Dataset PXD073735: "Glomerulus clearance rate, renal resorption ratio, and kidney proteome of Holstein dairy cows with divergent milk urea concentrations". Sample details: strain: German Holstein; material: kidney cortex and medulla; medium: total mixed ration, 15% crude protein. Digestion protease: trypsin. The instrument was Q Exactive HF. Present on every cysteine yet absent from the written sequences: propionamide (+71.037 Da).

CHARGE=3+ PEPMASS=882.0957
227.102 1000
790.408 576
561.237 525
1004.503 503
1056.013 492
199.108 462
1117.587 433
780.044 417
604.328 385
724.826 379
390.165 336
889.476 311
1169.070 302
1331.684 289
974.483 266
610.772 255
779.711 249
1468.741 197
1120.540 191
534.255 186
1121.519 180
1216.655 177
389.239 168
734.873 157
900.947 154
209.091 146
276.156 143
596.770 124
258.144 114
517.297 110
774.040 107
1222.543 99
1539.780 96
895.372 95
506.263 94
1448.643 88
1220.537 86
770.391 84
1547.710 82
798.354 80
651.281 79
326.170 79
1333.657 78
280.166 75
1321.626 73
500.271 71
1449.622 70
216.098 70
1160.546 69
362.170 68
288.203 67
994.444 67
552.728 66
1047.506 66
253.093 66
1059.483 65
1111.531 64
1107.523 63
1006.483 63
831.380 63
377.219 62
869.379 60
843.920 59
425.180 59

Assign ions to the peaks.
276.156 y2 +EK; 389.239 y3 +L; 517.297 y4 +Q; 604.328 y5 +S; 790.408 y6 +W; 889.476 y7 +V; 1004.503 y8 +D; 1117.587 y9 +L; 1216.655 y10 +V; 1331.684 y11 +D; 1468.741 y12 +H; 734.873 y12(2+); 1539.780 y13 +A; 770.391 y13(2+); 843.920 y14(2+) +F; 900.947 y15(2+) +N; 974.483 y16(2+) +F; 1056.013 y17(2+) +Y; 1120.540 y18(2+) +E; 1169.070 y19(2+) +P; 779.711 y19(3+); 209.091 b2 +[Gln->pyro-Glu]-QP; 534.255 b5 +VPE; 258.144 y2-H2O; 500.271 y4-NH3; 1047.506 y17-NH3(2+); 1111.531 y18-H2O(2+); 1160.546 y19-NH3(2+); 280.166 a3; 506.263 a5; 199.108 internal-PE-CO; 216.098 internal-SQ; 227.102 internal-PE; 253.093 internal-HD; 326.170 internal-VPE; 390.165 internal-PEY; 425.180 internal-YFN; 651.281 internal-PEYFN; 780.044 y19(3+) 13C

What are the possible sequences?
[Gln->pyro-Glu]-QPVPEYFNFAHDVLDVWSQLEK [99%]